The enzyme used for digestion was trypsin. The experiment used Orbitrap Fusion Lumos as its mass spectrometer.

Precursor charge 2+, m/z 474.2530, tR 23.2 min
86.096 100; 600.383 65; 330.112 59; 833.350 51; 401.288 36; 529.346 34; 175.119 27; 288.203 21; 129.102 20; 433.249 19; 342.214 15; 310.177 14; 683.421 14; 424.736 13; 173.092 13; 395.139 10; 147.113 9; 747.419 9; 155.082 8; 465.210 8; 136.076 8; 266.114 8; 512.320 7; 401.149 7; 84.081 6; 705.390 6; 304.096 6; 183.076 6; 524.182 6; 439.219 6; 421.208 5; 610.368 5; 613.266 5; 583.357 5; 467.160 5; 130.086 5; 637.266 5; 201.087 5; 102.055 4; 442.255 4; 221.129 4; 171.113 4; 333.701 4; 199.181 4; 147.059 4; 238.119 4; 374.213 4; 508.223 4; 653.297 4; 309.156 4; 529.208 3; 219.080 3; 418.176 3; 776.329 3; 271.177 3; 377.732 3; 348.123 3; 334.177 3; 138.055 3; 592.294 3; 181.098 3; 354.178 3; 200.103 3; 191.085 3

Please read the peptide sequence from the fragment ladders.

Precursor m/z = 474.2530, charge = 2+, neutral mass = 946.491 Da.

y-ion series, C-terminus onward, starting at 19.018 (water plus a proton):
y1 175.119: +156.101 = R
y2 288.203: +113.084 = L/I
y3 401.288: +113.085 = L/I
y4 529.346: +128.058 = Q
y5 600.383: +71.037 = A
y6 747.419: +147.036 = M(+15.99)
MH+ - last y ion: 200.08 = tentatively A + E, order unknown

b ions: N-terminus first, starting mass one proton (1.007):
b2 201.087: +200.080 = tentatively A + E, order unknown
b3 348.123: +147.036 = M(+15.99)

From these steps alone: (200.080 Da)M(+15.99)AQLLR. Each L may be isoleucine.

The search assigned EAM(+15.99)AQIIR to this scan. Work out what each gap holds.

200.080 Da is EA, whose residues add up to 200.080.
The whole peptide comes to 946.491 Da, against 946.491 measured.

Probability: 99%
Peak assignments: 175.119 [y1 +R], 288.203 [y2 +I], 401.288 [y3 +I], 529.346 [y4 +Q], 600.383 [y5 +A], 747.419 [y6 +M(+15.99)], 374.213 [y6++], 201.087 [b2 +EA], 348.123 [b3 +M(+15.99)], 271.177 [y2-NH3], 512.320 [y4-NH3], 583.357 [y5-NH3], 683.421 [y6-CH4SO], 342.214 [y6-CH4SO++], 183.076 [b2-H2O], 330.112 [b3-H2O], 401.149 [b4-H2O], 529.208 [b5-H2O], 102.055 [a1], 173.092 [a2], 442.255 [parent-CH4SO++], 191.085 [internal AM(+15.99)-CO], 200.103 [internal AQ], 219.080 [internal AM(+15.99)], 418.176 [internal AM(+15.99)AQ], 86.096 [immonium L/I]